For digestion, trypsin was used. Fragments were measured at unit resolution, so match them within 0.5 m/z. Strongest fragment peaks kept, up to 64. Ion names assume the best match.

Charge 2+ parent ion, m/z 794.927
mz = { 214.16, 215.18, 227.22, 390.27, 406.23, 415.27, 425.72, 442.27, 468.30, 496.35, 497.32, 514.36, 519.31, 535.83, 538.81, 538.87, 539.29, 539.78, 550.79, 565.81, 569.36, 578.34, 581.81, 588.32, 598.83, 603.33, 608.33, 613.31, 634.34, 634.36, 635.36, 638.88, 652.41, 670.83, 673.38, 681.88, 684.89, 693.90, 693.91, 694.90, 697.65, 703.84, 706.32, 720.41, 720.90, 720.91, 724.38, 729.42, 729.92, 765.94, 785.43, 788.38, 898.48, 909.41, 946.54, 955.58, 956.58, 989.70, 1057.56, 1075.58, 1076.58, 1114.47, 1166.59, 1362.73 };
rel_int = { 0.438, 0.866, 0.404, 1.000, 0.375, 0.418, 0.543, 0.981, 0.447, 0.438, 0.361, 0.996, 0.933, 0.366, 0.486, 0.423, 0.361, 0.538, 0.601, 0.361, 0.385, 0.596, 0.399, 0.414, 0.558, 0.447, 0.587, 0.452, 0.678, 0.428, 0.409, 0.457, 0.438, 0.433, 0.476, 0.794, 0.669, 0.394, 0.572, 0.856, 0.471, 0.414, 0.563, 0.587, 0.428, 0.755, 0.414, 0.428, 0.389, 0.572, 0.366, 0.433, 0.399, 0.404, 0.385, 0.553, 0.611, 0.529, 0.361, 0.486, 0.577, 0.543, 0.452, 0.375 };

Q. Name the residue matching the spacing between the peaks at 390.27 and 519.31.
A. The gap is 129.04, which matches glutamate (E), residue mass 129.04.

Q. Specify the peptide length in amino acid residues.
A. Residue count: 14.

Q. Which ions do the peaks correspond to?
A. 390.27 (b3), 514.36 (y5), 519.31 (b4), 681.88 (y12²⁺), 634.34 (b5), 955.58 (y9), 1075.58 (b9), 227.22 (b2), 946.54 (b8), 1362.73 (y12), 535.83 (y10²⁺), 1057.56 (b9-H2O)

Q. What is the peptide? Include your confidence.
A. IIYEDPSKEPITAL
Confidence: 0.99

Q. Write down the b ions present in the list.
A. b2, b3, b4, b5, b8 and b9.